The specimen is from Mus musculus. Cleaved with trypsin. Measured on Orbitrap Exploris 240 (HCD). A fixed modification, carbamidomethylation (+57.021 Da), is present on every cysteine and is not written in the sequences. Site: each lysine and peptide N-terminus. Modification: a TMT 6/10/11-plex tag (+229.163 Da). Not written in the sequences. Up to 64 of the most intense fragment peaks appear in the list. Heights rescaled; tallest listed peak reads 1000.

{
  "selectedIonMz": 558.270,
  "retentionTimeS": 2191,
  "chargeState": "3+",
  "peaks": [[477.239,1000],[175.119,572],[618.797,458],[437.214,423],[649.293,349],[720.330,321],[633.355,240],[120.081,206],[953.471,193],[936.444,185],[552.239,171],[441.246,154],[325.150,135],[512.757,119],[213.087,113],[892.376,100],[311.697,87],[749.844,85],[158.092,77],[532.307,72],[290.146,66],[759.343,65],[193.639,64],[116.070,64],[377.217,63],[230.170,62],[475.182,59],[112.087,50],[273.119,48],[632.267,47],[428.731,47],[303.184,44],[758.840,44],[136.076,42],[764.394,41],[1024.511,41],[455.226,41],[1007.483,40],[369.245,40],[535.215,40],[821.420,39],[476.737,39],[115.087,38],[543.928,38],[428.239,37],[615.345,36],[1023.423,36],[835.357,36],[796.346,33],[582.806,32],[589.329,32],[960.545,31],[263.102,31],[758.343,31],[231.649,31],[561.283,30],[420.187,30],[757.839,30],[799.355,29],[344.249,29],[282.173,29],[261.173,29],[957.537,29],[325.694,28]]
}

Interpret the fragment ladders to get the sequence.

Precursor at m/z 558.270 and 3+, hence neutral mass 1671.788 Da.

For the y series, read from the C-terminus and start from water plus a proton (19.018):
y1 175.119: +156.101 = R
y2 290.146: +115.027 = D
y3 437.214: +147.068 = F
y4 552.239: +115.025 = D
y5 649.293: +97.054 = P
y6 720.330: +71.037 = A
y7 835.357: +115.027 = D
y8 892.376: +57.019 = G
y9 1023.423: +131.047 = M
Subtract the last y ion from the whole peptide (MH+): 649.37 = a gap that this step does not resolve

Series: b; read from: N-terminus; start: a proton (1.007):
b? 953.471: +952.464 = a gap that this step does not resolve
b? 1024.511: +71.040 = A

What the steps support is {649.37}MGDAPDFDR; they leave the rest open.

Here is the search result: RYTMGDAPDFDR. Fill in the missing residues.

(tmt)-RYT weighs 649.375, for the gap of 649.37.
The peptide's calculated mass is 1671.788 Da.

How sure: 99%
Identified fragments:
175.12	y1
290.15	y2
437.21	y3
552.24	y4
649.29	y5
325.15	y5 2+
720.33	y6
835.36	y7
892.38	y8
1023.42	y9
193.64	b1 2+
325.69	b3 2+
953.47	b6
477.24	b6 2+
1024.51	b7
512.76	b7 2+
561.28	b8 2+
618.80	b9 2+
749.84	b11 2+
158.09	y1-NH3
273.12	y2-NH3
420.19	y3-NH3
535.22	y4-NH3
632.27	y5-NH3
532.31	b2-NH3
633.36	b3-NH3
764.39	b4-NH3
821.42	b5-NH3
936.44	b6-NH3
1007.48	b7-NH3
213.09	internal PD
263.10	internal DF
475.18	internal PDFD
112.09	immonium R-NH3
120.08	immonium F
136.08	immonium Y
230.17	cleaved tag